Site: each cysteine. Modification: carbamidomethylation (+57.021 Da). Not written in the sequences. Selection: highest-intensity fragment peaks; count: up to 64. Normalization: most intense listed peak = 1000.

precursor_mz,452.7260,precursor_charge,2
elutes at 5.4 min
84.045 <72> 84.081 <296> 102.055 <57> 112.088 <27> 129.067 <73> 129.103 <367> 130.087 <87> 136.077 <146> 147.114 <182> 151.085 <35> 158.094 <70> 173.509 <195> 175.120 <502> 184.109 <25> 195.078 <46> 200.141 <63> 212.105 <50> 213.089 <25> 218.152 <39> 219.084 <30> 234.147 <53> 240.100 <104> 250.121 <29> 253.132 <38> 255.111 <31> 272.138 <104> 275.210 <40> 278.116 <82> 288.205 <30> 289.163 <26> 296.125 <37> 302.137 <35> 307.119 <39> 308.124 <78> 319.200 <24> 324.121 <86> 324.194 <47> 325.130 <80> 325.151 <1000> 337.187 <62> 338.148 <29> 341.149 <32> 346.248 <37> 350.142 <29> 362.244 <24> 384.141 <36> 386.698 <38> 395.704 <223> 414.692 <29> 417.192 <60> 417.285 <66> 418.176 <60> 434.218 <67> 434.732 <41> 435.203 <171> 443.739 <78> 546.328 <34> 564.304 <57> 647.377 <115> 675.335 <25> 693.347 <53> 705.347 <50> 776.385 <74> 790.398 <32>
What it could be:
1. NPESDKSK	high
Modifications: none
Molecular formula: C36H61N11O16
Theoretical neutral mass: 903.4298 Da
Mass error: +8.5 ppm
Share of listed intensity explained: 31%
Bond coverage: 6 of 7
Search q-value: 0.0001
Taxon: Saccharomyces cerevisiae
Measured neutral mass: 903.437 Da
Residues whose order the peaks leave open: S4-D5
Marked peaks:
84.045: immonium E-H2O
84.081: immonium K-NH3
102.055: immonium E
129.103: y1-H2O
130.087: y1-NH3
147.114: y1
184.109: a2
195.078: b2-NH3
212.105: b2
234.147: y2
324.121: b3-NH3
341.149: b3
362.244: y3
386.698: y7-H2O++
395.704: y7++
564.304: y5
675.335: y6-H2O
693.347: y6
790.398: y7

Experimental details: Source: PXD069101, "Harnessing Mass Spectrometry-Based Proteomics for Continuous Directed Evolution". Biological source: Saccharomyces cerevisiae. Conditions of this sample: method: nano C18 LC, Orbitrap Fusion DDA, label-free. Proteins were proteolysed with trypsin. Fragmentation by HCD.